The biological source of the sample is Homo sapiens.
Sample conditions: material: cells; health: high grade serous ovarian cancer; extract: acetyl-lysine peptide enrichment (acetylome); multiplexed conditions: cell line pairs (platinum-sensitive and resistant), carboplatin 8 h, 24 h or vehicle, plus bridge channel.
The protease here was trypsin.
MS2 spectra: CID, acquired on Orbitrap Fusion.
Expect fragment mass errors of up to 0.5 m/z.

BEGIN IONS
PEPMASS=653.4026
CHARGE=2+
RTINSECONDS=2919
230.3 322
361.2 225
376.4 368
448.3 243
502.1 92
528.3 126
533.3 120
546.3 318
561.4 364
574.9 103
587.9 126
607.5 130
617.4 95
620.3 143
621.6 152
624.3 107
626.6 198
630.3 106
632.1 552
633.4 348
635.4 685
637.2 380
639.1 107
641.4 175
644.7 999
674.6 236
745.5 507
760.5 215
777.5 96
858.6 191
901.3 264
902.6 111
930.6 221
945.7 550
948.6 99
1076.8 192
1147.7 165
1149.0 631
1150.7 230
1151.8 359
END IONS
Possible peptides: {"(+229.16)-MSLAQK(+42.01)K(+229.16)": 0.99}
Error: +1.1 ppm
Intensity explained: 44%
Bonds covered: 6 of 6
Precursor neutral mass: 1304.791 Da
Residues whose order the peaks leave open: none
Peak identities: p-H2O++ at 644.7 | y6 at 945.7 | y4 at 745.5 | y1 at 376.4 | b3 at 561.4 | y2 at 546.3 | b2 at 448.3 | y3 at 674.6 | b1 at 361.2 | b6 at 930.6 | b5 at 760.5 | y5 at 858.6 | a3 at 533.3 | a6 at 902.6